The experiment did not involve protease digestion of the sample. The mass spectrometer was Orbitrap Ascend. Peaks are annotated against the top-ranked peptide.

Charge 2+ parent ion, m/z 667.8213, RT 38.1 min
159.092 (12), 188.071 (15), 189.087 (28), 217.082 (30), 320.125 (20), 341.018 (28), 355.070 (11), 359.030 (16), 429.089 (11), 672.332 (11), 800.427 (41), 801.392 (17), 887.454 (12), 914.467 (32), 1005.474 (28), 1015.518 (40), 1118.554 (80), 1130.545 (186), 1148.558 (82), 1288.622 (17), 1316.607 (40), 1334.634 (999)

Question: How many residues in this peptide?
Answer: The peptide has 11 residues.

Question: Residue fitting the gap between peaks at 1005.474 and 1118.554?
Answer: The interval measures 113.080 and matches leucine or isoleucine (L/I), residue mass 113.084.

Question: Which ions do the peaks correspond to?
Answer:
159.092 → immonium W
189.087 → a2
217.082 → b2
320.125 → y2
672.332 → b6
800.427 → b7
887.454 → b8
1005.474 → y8
1015.518 → b9
1118.554 → y9
1130.545 → b10
1334.634 → precursor

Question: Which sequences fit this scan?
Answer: SEIGREKSQDW
Certainty: 99%
Other candidates: none in contention

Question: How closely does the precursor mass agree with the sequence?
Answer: With a calculated m/z of 667.8204, the error comes to +1.4 ppm.

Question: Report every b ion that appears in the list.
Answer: b2, b6, b7, b8, b9 and b10.

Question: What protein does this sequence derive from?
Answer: 3'-5' RNA helicase YTHDC2 (YTHDC2, Q9H6S0), residues 1350 to 1360.